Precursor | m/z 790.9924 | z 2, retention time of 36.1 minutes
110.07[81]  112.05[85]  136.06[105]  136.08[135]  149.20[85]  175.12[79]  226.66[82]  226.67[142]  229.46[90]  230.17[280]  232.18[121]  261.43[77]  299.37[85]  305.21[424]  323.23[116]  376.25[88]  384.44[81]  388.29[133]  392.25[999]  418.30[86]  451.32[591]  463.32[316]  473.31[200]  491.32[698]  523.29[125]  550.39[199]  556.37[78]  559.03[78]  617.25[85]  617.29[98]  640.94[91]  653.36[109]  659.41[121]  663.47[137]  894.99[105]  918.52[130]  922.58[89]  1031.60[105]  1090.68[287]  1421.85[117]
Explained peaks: 451.32: y1, 550.39: y2, 663.47: y3, 922.58: y6, 1090.68: y8, 392.25: b1, 491.32: b2, 659.41: b4, 918.52: b7, 1031.60: b8, 473.31: b2-H2O, 463.32: a2, 305.21: tag ion
Peptide: (+304.21)-SVPAGTTIVK(+304.21), 99%
PTMs: a TMTpro tag on the N-terminus and a TMTpro tag on K10
Molecular formula: C59[13C]14H127N13[15N]4O20
Precursor mass error: -5.8 ppm
Intensity explained: 60%
Protein match: Host cell factor 1 (HCFC1, P51610)
Species: Homo sapiens
Termini: one end was not made by the enzyme

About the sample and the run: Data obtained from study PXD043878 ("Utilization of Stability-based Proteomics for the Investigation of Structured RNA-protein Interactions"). Sample origin: Homo sapiens. The sample: strain: LNCaP; material: nuclear lysate. Proteins were proteolysed with trypsin. Instrument: Orbitrap Exploris 480; fragmentation: HCD.